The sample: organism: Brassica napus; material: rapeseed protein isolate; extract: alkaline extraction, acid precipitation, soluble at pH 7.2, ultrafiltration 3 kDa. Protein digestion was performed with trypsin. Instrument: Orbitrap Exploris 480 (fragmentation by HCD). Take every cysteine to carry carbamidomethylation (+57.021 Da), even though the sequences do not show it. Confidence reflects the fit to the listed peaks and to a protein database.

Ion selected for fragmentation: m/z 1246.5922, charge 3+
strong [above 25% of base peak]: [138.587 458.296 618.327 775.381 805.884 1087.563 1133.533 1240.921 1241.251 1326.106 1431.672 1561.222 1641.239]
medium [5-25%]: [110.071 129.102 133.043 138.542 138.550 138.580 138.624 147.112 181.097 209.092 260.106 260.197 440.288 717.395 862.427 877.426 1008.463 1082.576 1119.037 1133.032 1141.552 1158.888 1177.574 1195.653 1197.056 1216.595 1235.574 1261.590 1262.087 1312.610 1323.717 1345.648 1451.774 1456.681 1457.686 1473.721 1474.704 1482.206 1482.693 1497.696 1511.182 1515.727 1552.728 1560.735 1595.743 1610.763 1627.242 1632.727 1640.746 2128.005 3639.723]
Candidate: PQ(-17.03)GPQQRPPLLQQCCNELHQEEPLCVCPTLK
ID confidence: 0.55
Next best: PQGPQ(-17.03)QRPPLLQQCCNELHQEEPLCVCPTLK (prob. 0.10); PQGPQQ(-17.03)RPPLLQQCCNELHQEEPLCVCPTLK (prob. 0.10)
Positional isomers that this scan does not fully resolve.
Ions assigned (top candidate): 147.11 (y1), 260.20 (y2), 458.30 (y4), 618.33 (y5), 717.40 (y6), 877.43 (y7), 1087.56 (y9), 1216.60 (y10), 1345.65 (y11), 1473.72 (y12), 1610.76 (y13), 805.88 (y13^2+), 862.43 (y14^2+), 1482.21 (y24^2+), 209.09 (b2), 775.38 (b7), 1082.58 (b10), 1195.65 (b11), 1323.72 (b12), 1451.77 (b13), 2128.01 (b18), 1133.03 (b19^2+), 1197.06 (b20^2+), 1261.59 (b21^2+), 1326.11 (b22^2+), 1511.18 (b25^2+), 1560.74 (b26^2+), 1640.75 (b27^2+), 129.10 (y1-H2O), 440.29 (y4-H2O), 1456.68 (y12-NH3), 181.10 (a2), 1240.92 (p-NH3^3+), 260.11 (internal CV), 110.07 (Imm-H), 133.04 (Imm-C(cam)), 1133.53 (b19^2+ isotope), 1241.25 (p-NH3^3+ isotope), 1262.09 (b21^2+ isotope), 1457.69 (y12-NH3 isotope), 1641.24 (b27^2+ isotope)